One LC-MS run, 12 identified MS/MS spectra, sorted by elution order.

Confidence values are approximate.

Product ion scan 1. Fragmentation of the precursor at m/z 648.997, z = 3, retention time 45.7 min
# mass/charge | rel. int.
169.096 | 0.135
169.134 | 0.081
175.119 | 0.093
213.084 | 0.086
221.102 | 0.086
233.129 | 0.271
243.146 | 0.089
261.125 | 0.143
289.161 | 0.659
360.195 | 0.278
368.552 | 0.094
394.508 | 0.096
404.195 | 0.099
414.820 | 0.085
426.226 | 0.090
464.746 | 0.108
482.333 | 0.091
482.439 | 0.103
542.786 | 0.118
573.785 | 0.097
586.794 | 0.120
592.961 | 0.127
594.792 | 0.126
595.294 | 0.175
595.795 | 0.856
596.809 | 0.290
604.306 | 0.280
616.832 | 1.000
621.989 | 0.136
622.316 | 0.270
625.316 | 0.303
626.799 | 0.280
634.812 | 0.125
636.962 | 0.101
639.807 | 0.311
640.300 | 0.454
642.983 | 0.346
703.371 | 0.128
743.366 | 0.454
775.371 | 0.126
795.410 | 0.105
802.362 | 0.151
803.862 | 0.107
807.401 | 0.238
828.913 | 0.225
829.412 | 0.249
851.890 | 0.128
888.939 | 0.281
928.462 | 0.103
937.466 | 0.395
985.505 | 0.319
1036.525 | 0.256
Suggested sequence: APYKADEGKGPQVTVDNR (very high)
Modifications: none; Molecular formula: C83H133N25O29; Backbone bonds with an ion: 12 of 17; Residues whose order the peaks leave open: A5-E7, G8-K9, P11-Q12, T14-V15
Assigned peaks: {"175.119": "y1", "289.161": "y2", "404.195": "y3", "604.306": "y5", "703.371": "y6", "464.746": "y8++", "985.505": "y9", "743.366": "y14++", "807.401": "y15++", "888.939": "y16++", "592.961": "y16+++", "937.466": "y17++", "625.316": "y17+++", "169.096": "b2", "775.371": "b7", "828.913": "b16++", "928.462": "y17-H2O++", "642.983": "prec-H2O+++", "243.146": "internal GKG", "829.412": "b16++ isotope"}

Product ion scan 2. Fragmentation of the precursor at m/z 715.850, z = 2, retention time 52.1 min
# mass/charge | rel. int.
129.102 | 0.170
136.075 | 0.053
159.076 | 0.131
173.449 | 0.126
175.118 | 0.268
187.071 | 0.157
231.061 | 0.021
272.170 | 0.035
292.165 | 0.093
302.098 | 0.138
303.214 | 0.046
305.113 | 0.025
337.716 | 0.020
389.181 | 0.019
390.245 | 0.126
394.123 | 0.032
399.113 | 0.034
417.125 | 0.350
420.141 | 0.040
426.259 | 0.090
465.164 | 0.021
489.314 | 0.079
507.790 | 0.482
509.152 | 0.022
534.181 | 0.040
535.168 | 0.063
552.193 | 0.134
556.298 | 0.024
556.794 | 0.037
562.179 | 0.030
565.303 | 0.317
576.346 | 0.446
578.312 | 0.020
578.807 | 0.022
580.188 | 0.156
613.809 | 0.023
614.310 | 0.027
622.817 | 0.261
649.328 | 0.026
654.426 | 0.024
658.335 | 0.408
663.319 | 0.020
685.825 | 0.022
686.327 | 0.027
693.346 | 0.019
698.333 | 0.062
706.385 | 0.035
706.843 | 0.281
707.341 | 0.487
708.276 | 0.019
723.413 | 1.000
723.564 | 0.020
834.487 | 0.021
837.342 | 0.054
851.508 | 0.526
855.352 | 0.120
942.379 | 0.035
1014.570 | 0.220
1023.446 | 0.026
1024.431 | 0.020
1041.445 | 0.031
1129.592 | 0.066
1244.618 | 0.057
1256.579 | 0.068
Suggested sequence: DADDYKFSVSKR (very high)
Modifications: none; Molecular formula: C62H95N17O22; Backbone bonds with an ion: 11 of 11; Residues whose order the peaks leave open: none
Assigned peaks: {"175.118": "y1", "303.214": "y2", "390.245": "y3", "489.314": "y4", "576.346": "y5", "723.413": "y6", "851.508": "y7", "426.259": "y7++", "1014.570": "y8", "507.790": "y8++", "1129.592": "y9", "565.303": "y9++", "1244.618": "y10", "622.817": "y10++", "658.335": "y11++", "187.071": "b2", "302.098": "b3", "417.125": "b4", "580.188": "b5", "708.276": "b6", "855.352": "b7", "942.379": "b8", "1041.445": "b9", "1256.579": "b11", "706.385": "y6-NH3", "834.487": "y7-NH3", "556.298": "y9-H2O++", "556.794": "y9-NH3++", "613.809": "y10-H2O++", "649.328": "y11-H2O++", "399.113": "b4-H2O", "562.179": "b5-H2O", "837.342": "b7-H2O", "1023.446": "b9-H2O", "1024.431": "b9-NH3", "159.076": "a2", "552.193": "a5", "706.843": "prec-H2O++", "707.341": "prec-NH3++", "231.061": "internal DD", "292.165": "internal YK", "394.123": "internal DDY", "465.164": "internal ADDY", "136.075": "immonium Y", "614.310": "y10-H2O++ isotope"}

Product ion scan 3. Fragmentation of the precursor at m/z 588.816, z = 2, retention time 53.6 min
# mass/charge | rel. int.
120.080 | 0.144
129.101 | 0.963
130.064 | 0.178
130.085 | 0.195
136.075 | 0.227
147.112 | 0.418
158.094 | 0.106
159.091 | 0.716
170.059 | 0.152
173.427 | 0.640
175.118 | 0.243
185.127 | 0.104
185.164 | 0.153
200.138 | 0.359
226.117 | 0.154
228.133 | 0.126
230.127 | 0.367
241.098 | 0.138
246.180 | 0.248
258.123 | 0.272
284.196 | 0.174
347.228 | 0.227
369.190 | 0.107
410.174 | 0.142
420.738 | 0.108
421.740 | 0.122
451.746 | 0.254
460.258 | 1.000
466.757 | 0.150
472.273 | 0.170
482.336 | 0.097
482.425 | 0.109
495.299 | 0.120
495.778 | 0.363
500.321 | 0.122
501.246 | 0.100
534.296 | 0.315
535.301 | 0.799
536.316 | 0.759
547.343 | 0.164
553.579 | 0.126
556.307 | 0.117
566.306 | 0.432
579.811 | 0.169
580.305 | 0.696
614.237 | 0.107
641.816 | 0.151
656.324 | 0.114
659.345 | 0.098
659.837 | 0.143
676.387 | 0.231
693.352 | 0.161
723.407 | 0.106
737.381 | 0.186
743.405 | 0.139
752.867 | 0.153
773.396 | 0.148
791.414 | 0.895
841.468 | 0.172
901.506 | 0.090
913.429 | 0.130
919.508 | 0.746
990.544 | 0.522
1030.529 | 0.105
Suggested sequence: WAKDESLTVK (very high)
Modifications: none; Molecular formula: C53H85N13O17; Backbone bonds with an ion: 8 of 9; Residues whose order the peaks leave open: S6-L7
Assigned peaks: {"147.112": "y1", "246.180": "y2", "347.228": "y3", "547.343": "y5", "676.387": "y6", "791.414": "y7", "919.508": "y8", "460.258": "y8++", "990.544": "y9", "495.778": "y9++", "258.123": "b2", "501.246": "b4", "129.101": "y1-H2O", "130.085": "y1-NH3", "773.396": "y7-H2O", "451.746": "y8-NH3++", "369.190": "b3-NH3", "230.127": "a2", "579.811": "prec-H2O++", "580.305": "prec-NH3++", "200.138": "internal AK", "159.091": "immonium W"}

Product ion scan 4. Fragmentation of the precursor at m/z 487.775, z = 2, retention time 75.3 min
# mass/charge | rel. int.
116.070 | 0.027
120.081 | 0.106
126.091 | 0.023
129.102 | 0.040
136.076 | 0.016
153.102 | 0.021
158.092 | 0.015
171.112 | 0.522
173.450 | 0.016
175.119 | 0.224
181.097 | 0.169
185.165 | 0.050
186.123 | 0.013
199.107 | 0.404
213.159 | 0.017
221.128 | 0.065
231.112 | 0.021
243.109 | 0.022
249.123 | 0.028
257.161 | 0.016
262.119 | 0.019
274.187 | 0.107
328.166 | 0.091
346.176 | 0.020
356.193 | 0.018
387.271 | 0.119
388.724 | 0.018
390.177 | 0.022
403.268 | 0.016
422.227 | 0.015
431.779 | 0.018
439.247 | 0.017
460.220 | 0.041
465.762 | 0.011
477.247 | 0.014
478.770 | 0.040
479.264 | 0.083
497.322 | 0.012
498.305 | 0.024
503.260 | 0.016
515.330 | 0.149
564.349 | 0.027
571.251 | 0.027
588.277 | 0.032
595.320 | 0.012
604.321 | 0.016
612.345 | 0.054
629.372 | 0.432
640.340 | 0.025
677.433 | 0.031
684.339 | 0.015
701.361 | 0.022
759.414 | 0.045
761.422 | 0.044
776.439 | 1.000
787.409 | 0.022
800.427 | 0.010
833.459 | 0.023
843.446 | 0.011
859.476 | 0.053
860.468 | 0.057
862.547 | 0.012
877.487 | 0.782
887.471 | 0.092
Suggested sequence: PTFNQLVR (very high)
Modifications: none; Molecular formula: C44H71N13O12; Backbone bonds with an ion: 7 of 7; Residues whose order the peaks leave open: none
Assigned peaks: {"175.119": "y1", "274.187": "y2", "387.271": "y3", "515.330": "y4", "629.372": "y5", "776.439": "y6", "388.724": "y6++", "877.487": "y7", "439.247": "y7++", "199.107": "b2", "346.176": "b3", "460.220": "b4", "588.277": "b5", "701.361": "b6", "800.427": "b7", "158.092": "y1-NH3", "257.161": "y2-NH3", "497.322": "y4-H2O", "498.305": "y4-NH3", "612.345": "y5-NH3", "759.414": "y6-NH3", "859.476": "y7-H2O", "860.468": "y7-NH3", "181.097": "b2-H2O", "328.166": "b3-H2O", "571.251": "b5-NH3", "684.339": "b6-NH3", "171.112": "a2", "478.770": "prec-H2O++", "479.264": "prec-NH3++", "185.165": "internal LV-CO", "213.159": "internal LV", "221.128": "internal TF-CO", "231.112": "internal TF-H2O", "243.109": "internal NQ", "249.123": "internal TF", "262.119": "internal FN", "356.193": "internal NQL", "390.177": "internal FNQ", "503.260": "internal FNQL", "120.081": "immonium F"}

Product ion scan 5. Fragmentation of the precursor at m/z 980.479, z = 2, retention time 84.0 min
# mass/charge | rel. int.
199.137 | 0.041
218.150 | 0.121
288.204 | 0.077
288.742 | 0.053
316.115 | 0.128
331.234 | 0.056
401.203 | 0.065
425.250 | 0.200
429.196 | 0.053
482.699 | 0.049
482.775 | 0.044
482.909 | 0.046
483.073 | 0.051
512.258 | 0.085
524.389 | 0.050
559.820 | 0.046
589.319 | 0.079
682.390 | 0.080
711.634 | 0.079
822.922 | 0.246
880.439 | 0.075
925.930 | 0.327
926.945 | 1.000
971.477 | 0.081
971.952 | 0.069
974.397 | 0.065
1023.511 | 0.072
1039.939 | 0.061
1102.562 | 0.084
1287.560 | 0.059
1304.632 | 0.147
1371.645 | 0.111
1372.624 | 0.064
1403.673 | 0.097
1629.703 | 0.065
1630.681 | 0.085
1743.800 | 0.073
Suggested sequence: AEDIQVSDERLDEELAK (very high)
Modifications: none; Molecular formula: C81H134N22O34; Backbone bonds with an ion: 8 of 16; Residues whose order the peaks leave open: A1-E2, Q5-V6, S7-D8, E9-D12, A16-K17
Assigned peaks: {"218.150": "y2", "331.234": "y3", "589.319": "y5", "1102.562": "y9", "1304.632": "y11", "822.922": "y14++", "880.439": "y15++", "316.115": "b3", "429.196": "b4", "1371.645": "b12", "1629.703": "b14", "401.203": "a4", "971.477": "prec-H2O++", "971.952": "prec-NH3++"}

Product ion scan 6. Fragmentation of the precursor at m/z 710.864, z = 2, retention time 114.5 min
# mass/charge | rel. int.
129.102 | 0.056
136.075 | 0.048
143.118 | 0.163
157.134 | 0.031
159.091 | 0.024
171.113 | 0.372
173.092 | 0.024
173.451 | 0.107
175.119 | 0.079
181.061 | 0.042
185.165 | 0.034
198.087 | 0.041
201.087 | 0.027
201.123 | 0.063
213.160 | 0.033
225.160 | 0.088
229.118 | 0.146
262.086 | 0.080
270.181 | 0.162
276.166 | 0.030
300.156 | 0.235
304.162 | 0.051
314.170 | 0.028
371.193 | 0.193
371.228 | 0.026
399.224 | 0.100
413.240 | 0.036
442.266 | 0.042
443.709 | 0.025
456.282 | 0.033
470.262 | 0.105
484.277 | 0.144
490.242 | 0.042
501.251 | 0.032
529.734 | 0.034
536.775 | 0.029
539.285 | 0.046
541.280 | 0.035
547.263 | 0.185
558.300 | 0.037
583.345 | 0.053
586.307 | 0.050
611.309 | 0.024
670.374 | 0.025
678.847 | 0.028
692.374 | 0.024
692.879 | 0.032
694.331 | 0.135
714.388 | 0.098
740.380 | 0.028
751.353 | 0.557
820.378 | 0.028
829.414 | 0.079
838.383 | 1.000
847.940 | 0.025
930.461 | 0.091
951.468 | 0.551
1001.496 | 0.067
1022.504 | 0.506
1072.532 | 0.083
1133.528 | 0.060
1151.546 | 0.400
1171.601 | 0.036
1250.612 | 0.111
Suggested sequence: VAVEALSGFGWER (very high)
Modifications: none; Molecular formula: C65H97N17O19; Backbone bonds with an ion: 11 of 12; Residues whose order the peaks leave open: V1-A2
Assigned peaks: {"175.119": "y1", "304.162": "y2", "490.242": "y3", "547.263": "y4", "694.331": "y5", "751.353": "y6", "838.383": "y7", "951.468": "y8", "1022.504": "y9", "1151.546": "y10", "1250.612": "y11", "171.113": "b2", "270.181": "b3", "399.224": "b4", "470.262": "b5", "583.345": "b6", "670.374": "b7", "820.378": "y7-H2O", "1133.528": "y10-H2O", "143.118": "a2", "371.228": "a4", "442.266": "a5", "173.092": "internal EA-CO", "201.087": "internal EA", "201.123": "internal LS", "229.118": "internal VE", "300.156": "internal AVE", "314.170": "internal EAL", "371.193": "internal AVEA", "413.240": "internal VEAL", "159.091": "immonium W"}

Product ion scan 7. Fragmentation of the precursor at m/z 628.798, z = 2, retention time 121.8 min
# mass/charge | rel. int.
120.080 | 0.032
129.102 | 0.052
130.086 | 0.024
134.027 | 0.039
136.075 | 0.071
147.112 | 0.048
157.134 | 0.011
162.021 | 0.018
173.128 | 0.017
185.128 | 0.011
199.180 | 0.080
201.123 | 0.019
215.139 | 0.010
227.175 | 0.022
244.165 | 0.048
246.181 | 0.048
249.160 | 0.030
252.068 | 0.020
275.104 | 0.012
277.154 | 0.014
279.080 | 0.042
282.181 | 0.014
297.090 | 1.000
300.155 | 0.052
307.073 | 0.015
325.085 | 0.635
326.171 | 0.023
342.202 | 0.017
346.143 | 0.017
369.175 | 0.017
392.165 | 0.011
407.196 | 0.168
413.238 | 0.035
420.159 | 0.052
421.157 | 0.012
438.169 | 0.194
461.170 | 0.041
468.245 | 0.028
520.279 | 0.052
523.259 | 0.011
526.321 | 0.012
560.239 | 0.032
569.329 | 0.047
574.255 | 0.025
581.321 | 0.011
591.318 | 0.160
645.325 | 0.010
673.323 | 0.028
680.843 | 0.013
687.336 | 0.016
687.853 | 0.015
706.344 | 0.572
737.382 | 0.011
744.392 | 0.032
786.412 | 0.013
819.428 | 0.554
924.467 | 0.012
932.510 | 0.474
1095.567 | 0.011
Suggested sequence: C[+58.0055]YLIDAIC[+58.0055]VK (high)
Assigned peaks: {"147.112": "y1", "246.181": "y2", "407.196": "y3", "520.279": "y4", "591.318": "y5", "706.344": "y6", "819.428": "y7", "932.510": "y8", "1095.567": "y9", "325.085": "b2", "438.169": "b3", "129.102": "y1-H2O", "130.086": "y1-NH3", "307.073": "b2-H2O", "420.159": "b3-H2O", "134.027": "a1", "297.090": "a2", "157.134": "internal AI-CO", "185.128": "internal AI", "199.180": "internal LI-CO", "227.175": "internal LI", "249.160": "internal YL-CO", "275.104": "internal IC[+58.0055]", "277.154": "internal YL", "300.155": "internal IDA", "342.202": "internal LID", "346.143": "internal AIC[+58.0055]", "413.238": "internal LIDA", "461.170": "internal DAIC[+58.0055]", "136.075": "immonium Y"}

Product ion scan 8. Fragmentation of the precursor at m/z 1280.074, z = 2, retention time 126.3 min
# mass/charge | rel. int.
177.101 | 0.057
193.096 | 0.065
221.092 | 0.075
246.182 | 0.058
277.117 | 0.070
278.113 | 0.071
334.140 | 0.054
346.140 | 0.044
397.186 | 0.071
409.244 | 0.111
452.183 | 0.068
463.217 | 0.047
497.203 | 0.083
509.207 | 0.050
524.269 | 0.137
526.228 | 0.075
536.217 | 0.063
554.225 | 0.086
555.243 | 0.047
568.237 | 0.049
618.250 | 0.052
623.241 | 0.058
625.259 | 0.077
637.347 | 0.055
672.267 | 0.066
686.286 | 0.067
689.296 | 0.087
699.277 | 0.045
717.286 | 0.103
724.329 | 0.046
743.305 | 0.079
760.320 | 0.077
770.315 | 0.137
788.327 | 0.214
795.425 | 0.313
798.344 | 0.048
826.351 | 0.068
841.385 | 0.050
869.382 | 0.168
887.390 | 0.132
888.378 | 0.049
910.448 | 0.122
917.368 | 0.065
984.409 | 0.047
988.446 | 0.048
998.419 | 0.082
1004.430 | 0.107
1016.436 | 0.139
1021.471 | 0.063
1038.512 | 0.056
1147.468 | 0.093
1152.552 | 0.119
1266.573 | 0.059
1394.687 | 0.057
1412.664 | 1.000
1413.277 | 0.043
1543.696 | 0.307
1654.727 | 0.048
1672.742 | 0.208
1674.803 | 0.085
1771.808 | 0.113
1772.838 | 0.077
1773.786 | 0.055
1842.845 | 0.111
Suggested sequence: GYGFEYAVEMPYNQDGTIDYVK (very high)
Modifications: none; Molecular formula: C117H163N25O38S; Backbone bonds with an ion: 16 of 21; Residues whose order the peaks leave open: G1-Y2, F4-E5, P11-Y12, G16-T17, V21-K22
Assigned peaks: {"246.182": "y2", "409.244": "y3", "524.269": "y4", "637.347": "y5", "795.425": "y7", "910.448": "y8", "1038.512": "y9", "1152.552": "y10", "1412.664": "y12", "1543.696": "y13", "1672.742": "y14", "1771.808": "y15", "1842.845": "y16", "221.092": "b2", "278.113": "b3", "554.225": "b5", "717.286": "b6", "788.327": "b7", "887.390": "b8", "1016.436": "b9", "1147.468": "b10", "1021.471": "y9-NH3", "1654.727": "y14-H2O", "536.217": "b5-H2O", "699.277": "b6-H2O", "770.315": "b7-H2O", "869.382": "b8-H2O", "998.419": "b9-H2O", "193.096": "a2", "526.228": "a5", "689.296": "a6", "277.117": "internal FE", "334.140": "internal GFE", "463.217": "internal EYAV", "497.203": "internal YGFE", "618.250": "internal PYNQD"}

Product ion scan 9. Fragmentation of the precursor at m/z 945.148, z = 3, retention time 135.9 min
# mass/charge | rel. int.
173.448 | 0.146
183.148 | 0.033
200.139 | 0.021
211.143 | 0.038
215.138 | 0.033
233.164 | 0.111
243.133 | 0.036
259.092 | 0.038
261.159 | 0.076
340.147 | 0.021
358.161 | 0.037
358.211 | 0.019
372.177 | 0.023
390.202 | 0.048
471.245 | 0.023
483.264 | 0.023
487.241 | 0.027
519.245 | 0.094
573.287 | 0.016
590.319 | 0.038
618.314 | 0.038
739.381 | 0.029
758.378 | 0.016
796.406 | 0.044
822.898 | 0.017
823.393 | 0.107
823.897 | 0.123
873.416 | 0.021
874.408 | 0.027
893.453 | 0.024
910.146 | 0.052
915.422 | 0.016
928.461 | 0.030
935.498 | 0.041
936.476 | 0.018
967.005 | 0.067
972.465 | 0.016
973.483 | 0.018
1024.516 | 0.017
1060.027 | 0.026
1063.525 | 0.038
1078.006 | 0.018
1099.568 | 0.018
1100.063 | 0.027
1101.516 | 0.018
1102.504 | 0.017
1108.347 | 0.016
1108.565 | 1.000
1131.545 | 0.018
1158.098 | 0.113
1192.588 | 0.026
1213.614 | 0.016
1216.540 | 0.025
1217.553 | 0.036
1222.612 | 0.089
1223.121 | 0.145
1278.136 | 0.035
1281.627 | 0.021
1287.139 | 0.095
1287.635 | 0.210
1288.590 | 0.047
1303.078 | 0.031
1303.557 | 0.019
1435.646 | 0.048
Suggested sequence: FLEEVPADLLDEERLEPVLGSYSGR (high)
Modifications: none; Molecular formula: C126H197N31O43; Backbone bonds with an ion: 10 of 24; Residues whose order the peaks leave open: F1-L2, L9-D11, E12-E16, P17-V18, L19-R25
Assigned peaks: {"739.381": "y7", "935.498": "y9", "796.406": "y14++", "967.005": "y17++", "1024.516": "y18++", "1060.027": "y19++", "1108.565": "y20++", "1158.098": "y21++", "1222.612": "y22++", "1287.139": "y23++", "261.159": "b2", "390.202": "b3", "519.245": "b4", "618.314": "b5", "1099.568": "y20-H2O++", "1213.614": "y22-H2O++", "1278.136": "y23-H2O++", "233.164": "a2", "590.319": "a5", "215.138": "internal LE-CO", "243.133": "internal LE", "259.092": "internal EE", "358.161": "internal EEV", "372.177": "internal LEE", "471.245": "internal LEEV", "1100.063": "y20-H2O++ isotope", "1223.121": "y22++ isotope", "1287.635": "y23++ isotope"}

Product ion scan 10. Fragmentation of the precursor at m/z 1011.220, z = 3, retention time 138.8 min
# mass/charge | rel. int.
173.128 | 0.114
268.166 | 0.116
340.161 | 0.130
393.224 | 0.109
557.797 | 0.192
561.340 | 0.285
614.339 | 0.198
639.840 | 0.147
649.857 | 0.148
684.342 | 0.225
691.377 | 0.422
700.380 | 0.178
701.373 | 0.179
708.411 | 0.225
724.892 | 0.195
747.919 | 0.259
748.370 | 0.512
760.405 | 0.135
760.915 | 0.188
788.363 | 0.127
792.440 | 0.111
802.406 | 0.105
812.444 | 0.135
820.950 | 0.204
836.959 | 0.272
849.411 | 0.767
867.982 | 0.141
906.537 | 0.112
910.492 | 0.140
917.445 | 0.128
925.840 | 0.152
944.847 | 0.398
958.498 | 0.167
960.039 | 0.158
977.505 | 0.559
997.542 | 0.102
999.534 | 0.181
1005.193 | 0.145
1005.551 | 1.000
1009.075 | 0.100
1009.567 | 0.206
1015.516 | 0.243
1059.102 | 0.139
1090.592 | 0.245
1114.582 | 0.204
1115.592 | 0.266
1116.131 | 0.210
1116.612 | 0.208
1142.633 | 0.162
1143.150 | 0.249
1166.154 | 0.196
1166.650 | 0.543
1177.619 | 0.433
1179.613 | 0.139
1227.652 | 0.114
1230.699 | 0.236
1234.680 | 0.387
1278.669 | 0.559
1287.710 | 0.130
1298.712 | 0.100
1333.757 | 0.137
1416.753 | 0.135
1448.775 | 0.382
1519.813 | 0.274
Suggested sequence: SLGSNNKTNVVLATLAGLTSLKTPEEFAR (very high)
Modifications: none; Molecular formula: C132H223N37O44; Backbone bonds with an ion: 17 of 28; Residues whose order the peaks leave open: S1-K7, N9-V10, P24-E26, F27-R29
Assigned peaks: {"393.224": "y3", "748.370": "y6", "849.411": "y7", "977.505": "y8", "1090.592": "y9", "1177.619": "y10", "1278.669": "y11", "639.840": "y11++", "1448.775": "y13", "724.892": "y13++", "1519.813": "y14", "760.405": "y14++", "1009.075": "y19++", "1166.154": "y22++", "802.406": "b8", "1015.516": "b10", "1114.582": "b11", "557.797": "b11++", "614.339": "b12++", "1298.712": "b13", "649.857": "b13++", "700.380": "b14++", "792.440": "b16++", "820.950": "b17++", "691.377": "b14-H2O++", "747.919": "b15-H2O++", "812.444": "b17-NH3++", "173.128": "a2", "1005.551": "prec-NH3+++", "1009.567": "y19++ isotope", "1115.592": "b11 isotope"}

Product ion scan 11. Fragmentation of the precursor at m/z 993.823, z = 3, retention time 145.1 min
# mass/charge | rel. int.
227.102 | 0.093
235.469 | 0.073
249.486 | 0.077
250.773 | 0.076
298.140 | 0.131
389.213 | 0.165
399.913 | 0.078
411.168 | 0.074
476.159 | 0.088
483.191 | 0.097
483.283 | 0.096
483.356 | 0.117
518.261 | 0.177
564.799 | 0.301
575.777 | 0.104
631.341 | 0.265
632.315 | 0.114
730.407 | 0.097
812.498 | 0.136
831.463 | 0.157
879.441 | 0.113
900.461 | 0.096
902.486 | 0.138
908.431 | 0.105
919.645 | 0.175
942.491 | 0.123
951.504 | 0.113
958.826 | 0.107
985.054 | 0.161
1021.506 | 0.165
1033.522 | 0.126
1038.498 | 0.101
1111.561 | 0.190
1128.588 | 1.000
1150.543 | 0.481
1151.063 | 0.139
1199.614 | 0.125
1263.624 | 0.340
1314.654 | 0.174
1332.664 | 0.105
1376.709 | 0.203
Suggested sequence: AAC[+58.0055]DTFKLLEIISSDDAPEATVIENQK (high)
Assigned peaks: {"389.213": "y3", "518.261": "y4", "631.341": "y5", "730.407": "y6", "831.463": "y7", "902.486": "y8", "1128.588": "y10", "564.799": "y10++", "1199.614": "y11", "1314.654": "y12", "908.431": "b8", "1021.506": "b9", "1150.543": "b10", "575.777": "b10++", "1263.624": "b11", "632.315": "b11++", "1376.709": "b12", "1111.561": "y10-NH3", "227.102": "internal PE", "298.140": "internal APE"}

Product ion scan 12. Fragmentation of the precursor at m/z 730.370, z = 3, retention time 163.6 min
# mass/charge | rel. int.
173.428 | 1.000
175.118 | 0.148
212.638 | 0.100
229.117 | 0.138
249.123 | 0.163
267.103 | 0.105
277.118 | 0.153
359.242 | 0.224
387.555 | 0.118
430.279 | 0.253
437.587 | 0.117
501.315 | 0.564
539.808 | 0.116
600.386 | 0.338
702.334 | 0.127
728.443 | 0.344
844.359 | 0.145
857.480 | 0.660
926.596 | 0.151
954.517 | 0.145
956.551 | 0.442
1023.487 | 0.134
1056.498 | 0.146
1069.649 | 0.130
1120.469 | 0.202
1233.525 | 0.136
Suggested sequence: FEPLSGAEC[+58.0055]QLVEQVAAALR (high)
Assigned peaks: {"175.118": "y1", "359.242": "y3", "430.279": "y4", "501.315": "y5", "600.386": "y6", "728.443": "y7", "857.480": "y8", "956.551": "y9", "1069.649": "y10", "277.118": "b2", "702.334": "b7", "1120.469": "b10", "1233.525": "b11", "249.123": "a2", "229.117": "internal VE"}

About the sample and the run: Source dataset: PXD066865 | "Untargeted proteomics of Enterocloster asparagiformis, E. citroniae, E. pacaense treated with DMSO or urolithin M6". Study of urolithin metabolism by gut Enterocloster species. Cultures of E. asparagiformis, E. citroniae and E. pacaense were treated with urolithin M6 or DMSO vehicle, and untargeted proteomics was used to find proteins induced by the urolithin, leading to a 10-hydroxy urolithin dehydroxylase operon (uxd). Sample details: material: cell lysate; treatment: vehicle (DMSO); time: 4 h. Digestion was done with trypsin. The mass spectrometer used for acquisition was Orbitrap Fusion.